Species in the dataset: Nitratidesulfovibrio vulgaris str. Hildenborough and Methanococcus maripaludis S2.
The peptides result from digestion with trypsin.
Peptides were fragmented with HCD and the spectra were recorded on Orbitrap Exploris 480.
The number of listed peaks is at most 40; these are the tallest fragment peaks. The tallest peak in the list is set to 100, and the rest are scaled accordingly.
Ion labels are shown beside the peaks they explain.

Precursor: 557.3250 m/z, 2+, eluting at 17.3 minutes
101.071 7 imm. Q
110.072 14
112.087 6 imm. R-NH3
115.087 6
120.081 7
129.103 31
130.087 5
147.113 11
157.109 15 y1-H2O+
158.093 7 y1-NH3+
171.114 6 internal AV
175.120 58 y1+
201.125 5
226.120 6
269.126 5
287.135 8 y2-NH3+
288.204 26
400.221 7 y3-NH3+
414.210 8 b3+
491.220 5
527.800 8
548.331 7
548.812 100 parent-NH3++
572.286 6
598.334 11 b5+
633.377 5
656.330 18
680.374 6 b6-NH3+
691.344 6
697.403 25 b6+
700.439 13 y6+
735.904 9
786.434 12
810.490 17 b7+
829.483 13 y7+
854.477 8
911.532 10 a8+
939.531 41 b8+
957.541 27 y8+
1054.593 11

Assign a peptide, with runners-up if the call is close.
RQELAVLER
Conf.: high, 99%

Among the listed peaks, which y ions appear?
y1, y6, y7 and y8.